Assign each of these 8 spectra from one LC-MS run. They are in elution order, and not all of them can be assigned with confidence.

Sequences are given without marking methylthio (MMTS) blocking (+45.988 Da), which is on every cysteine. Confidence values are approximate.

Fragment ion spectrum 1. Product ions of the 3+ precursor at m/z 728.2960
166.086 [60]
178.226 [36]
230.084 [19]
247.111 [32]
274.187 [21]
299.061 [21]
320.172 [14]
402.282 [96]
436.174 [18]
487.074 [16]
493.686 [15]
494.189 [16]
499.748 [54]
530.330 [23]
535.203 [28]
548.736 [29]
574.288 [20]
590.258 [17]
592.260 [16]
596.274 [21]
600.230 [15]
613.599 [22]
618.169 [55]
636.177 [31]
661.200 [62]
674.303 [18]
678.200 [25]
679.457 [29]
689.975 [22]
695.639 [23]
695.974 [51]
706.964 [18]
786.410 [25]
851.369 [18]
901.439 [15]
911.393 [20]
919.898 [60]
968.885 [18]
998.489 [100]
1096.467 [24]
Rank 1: VM(+15.99)HTQCHSTPDS(+79.97)AEDVRK [highly likely]
Mass error: +0.9 ppm
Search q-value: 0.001
Precursor neutral mass: 2181.866 Da
Labelled peaks: 247.111 [b2], 320.172 [b3-CH4SO], 402.282 [y3], 493.686 [b8 2+], 494.189 [b8 2+ M+1], 499.748 [y9-H3PO4 2+], 535.203 [b9-H2O 2+], 548.736 [y9 2+], 590.258 [y10-H2O 2+], 695.639 [precursor-H3PO4 3+], 695.974 [precursor-H3PO4 3+ M+1], 706.964 [precursor-CH4SO 3+], 786.410 [y7-H3PO4], 851.369 [y15-H3PO4 2+], 901.439 [y8-H3PO4], 919.898 [y16-H3PO4 2+], 968.885 [y16 2+], 998.489 [y9-H3PO4], 1096.467 [y9]

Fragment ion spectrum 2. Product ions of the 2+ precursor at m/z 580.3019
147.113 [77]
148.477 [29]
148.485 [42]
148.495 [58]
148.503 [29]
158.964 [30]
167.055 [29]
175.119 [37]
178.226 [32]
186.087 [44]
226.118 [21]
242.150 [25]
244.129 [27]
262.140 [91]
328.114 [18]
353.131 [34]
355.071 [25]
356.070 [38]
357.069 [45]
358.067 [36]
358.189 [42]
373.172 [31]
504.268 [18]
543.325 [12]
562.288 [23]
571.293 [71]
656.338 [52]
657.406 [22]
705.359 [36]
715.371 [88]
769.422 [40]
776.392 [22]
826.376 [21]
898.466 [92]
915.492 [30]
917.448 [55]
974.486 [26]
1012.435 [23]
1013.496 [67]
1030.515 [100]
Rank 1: RLQQ(+0.98)ELEDK [about even]; RLQ(+0.98)QELEDK [about even]
Precursor neutral mass: 1158.589 Da
Labelled peaks under the best match: 147.113 [y1], 244.129 [y2-H2O], 262.140 [y2], 373.172 [y3-H2O], 504.268 [y4], 571.293 [precursor-H2O 2+], 656.338 [b5], 769.422 [b6], 898.466 [b7], 1013.496 [b8]

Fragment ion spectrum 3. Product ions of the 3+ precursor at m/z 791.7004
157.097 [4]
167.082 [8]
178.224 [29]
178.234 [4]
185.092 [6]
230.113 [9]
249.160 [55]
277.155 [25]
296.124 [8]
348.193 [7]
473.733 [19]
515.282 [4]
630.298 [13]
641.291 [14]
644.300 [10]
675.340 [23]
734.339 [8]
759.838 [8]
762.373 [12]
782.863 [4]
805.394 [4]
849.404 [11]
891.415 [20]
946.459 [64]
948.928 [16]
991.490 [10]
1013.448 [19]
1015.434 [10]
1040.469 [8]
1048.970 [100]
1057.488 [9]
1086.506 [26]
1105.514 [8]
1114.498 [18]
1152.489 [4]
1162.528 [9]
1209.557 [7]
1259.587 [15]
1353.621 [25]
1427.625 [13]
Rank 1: unknown
Precursor neutral mass: 2372.079 Da

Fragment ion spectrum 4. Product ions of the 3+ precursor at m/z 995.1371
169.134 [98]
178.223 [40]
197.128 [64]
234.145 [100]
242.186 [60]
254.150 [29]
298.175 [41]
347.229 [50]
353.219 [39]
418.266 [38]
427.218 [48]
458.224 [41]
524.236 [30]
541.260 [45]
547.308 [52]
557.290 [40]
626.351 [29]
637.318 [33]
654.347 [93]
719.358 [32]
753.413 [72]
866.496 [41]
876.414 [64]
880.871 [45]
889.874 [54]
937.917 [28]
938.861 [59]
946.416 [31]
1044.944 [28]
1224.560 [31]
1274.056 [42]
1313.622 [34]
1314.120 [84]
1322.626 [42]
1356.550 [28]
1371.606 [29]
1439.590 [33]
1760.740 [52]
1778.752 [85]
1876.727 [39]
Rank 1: IKPVTENLVLPSHTGFCQS(+79.97)SGDEALSK [about even]; IKPVTENLVLPSHTGFCQSS(+79.97)GDEALSK [about even]
Precursor neutral mass: 2982.389 Da
Labelled peaks under the best match: 234.145 [y2], 242.186 [b2], 298.175 [internal PVT], 347.229 [y3], 418.266 [y4], 427.218 [internal PVTE], 458.224 [internal TENL], 541.260 [internal PVTEN], 547.308 [y5], 654.347 [internal PVTENL], 719.358 [y7], 889.874 [y17-H3PO4 2+], 938.861 [y17 2+], 946.416 [y18-H3PO4 2+], 1044.944 [y19 2+], 1224.560 [y23-H3PO4 2+], 1322.626 [y25-H3PO4 2+], 1356.550 [y13-H3PO4], 1371.606 [y25 2+], 1778.752 [y17-H3PO4], 1876.727 [y17]

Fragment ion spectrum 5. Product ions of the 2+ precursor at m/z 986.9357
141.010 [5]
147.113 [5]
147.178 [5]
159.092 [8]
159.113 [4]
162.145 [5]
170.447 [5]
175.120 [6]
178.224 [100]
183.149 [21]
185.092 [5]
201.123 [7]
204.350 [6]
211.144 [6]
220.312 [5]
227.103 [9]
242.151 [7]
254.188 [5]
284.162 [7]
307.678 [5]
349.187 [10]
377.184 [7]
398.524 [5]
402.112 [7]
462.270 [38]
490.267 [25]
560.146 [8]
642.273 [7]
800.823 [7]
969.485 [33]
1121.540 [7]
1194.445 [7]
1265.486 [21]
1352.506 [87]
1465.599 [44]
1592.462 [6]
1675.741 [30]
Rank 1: EPAPLLSAQYETLSDSDD + a sodium ion in place of a proton (+21.982 Da) (site open) [about even]
Precursor neutral mass: 1971.857 Da
Labelled peaks: 183.149 [internal PL-CO], 201.123 [internal LS], 211.144 [internal PL], 227.103 [b2], 377.184 [b4-H2O], 490.267 [b5-H2O], 560.146 [y5], 1194.445 [y10], 1265.486 [y11], 1352.506 [y12], 1465.599 [y13], 1675.741 [y15]

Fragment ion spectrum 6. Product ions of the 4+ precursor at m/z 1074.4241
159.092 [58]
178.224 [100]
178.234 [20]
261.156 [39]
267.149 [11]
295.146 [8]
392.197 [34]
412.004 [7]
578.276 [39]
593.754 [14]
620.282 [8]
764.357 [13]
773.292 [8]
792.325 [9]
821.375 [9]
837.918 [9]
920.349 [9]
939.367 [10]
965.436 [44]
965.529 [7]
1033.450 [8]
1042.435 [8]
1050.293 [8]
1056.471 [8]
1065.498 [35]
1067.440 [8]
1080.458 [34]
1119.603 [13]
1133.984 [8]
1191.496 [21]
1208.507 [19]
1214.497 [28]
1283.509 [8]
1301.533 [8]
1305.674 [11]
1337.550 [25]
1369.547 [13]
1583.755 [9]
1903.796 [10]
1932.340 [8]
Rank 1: FFTSHN(+0.98)GM(+15.99)QFSTWDNDNDKFEGNCAEQDGSGWWMNK at M+1 [highly likely]
Precursor neutral mass: 4293.667 Da (M+1 peak)
Labelled peaks: 159.092 [W immonium], 261.156 [y2], 267.149 [a2], 295.146 [b2], 392.197 [y3], 578.276 [y4], 620.282 [b5], 764.357 [y5], 792.325 [b7], 821.375 [y6], 920.349 [y16-H2O 2+], 939.367 [b8], 965.436 [y8], 1067.440 [b9], 1080.458 [y9], 1191.496 [y10-NH3], 1208.507 [y10], 1214.497 [b10], 1283.509 [b21 2+], 1301.533 [b11], 1337.550 [y11]

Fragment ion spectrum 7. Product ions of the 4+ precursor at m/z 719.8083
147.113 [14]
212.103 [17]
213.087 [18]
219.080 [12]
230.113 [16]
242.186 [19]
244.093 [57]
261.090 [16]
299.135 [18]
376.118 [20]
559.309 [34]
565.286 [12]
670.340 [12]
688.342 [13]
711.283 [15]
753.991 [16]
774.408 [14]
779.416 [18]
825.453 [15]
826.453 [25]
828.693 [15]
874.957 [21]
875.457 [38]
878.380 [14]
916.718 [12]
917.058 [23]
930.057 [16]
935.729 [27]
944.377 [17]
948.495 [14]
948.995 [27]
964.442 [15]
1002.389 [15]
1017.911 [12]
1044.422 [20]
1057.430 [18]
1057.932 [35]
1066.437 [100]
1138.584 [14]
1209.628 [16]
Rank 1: AGDMELKPFSGEDYTCITFQPDLSK with a calcium ion in place of two protons (+37.947 Da); the site is not settled [about even]
Precursor neutral mass: 2875.204 Da
Labelled peaks: 147.113 [y1], 213.087 [internal PD], 242.186 [internal LK], 244.093 [b3], 261.090 [internal ME], 376.118 [internal DME], 559.309 [y5], 670.340 [y6-NH3], 753.991 [y19 3+], 878.380 [y22 3+], 916.718 [y23 3+], 917.058 [y23 3+ M+1], 935.729 [y24 3+], 944.377 [y16 2+], 1017.911 [y17 2+], 1057.430 [y18-H2O 2+], 1057.932 [y18-NH3 2+], 1066.437 [y18 2+]

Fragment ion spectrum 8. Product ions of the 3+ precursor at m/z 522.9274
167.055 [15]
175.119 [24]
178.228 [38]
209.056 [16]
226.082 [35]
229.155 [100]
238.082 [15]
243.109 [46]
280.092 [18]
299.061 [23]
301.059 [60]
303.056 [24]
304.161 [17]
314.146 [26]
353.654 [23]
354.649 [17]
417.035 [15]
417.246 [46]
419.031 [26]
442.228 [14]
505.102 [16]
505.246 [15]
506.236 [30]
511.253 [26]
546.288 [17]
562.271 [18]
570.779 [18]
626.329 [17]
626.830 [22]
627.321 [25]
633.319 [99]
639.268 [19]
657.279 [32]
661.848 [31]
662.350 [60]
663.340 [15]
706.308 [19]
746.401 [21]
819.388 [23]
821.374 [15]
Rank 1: no peptide assigned
Precursor neutral mass: 1565.760 Da

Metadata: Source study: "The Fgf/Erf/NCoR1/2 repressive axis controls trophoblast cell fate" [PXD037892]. The sample under study is from Mus musculus. The sample was digested using trypsin. Peptide fragmentation: HCD.